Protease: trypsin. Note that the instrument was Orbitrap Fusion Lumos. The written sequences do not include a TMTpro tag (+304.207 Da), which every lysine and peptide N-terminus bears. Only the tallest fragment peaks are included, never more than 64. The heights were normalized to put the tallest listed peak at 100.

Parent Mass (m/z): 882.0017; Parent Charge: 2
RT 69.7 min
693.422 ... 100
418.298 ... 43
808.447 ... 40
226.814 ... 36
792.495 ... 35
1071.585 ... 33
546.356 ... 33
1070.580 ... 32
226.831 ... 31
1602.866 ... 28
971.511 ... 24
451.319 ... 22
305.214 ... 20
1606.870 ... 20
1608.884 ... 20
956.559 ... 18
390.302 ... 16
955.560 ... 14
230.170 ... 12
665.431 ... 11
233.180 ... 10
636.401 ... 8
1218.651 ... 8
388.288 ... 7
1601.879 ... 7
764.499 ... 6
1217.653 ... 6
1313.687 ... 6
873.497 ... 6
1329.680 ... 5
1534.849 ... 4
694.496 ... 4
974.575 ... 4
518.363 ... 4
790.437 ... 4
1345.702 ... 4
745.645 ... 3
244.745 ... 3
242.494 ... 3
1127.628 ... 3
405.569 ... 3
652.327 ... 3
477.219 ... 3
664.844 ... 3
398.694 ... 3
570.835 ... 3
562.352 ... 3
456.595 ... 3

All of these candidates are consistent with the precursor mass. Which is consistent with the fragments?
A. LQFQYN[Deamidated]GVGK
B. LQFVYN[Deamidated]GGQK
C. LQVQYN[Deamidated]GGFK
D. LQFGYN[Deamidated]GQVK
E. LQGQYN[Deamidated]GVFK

Answer: B
Matched b and y ions stand at 7 for A, 12 for B, 5 for C, 7 for D and 5 for E.

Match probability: 0.95
Assignments: 305.214: tag ion, 390.302: a1, 418.298: b1, 451.319: y1, 518.363: a2, 546.356: b2, 562.352: y2-NH3, 636.401: y3, 664.844: y9-NH3²⁺, 665.431: a3, 693.422: b3, 764.499: a4, 792.495: b4, 808.447: y5, 873.497: prec-NH3²⁺, 955.560: b5, 971.511: y6, 1070.580: b6, 1071.585: b6 M+1, 1217.653: y8, 1218.651: y8 M+1, 1345.702: y9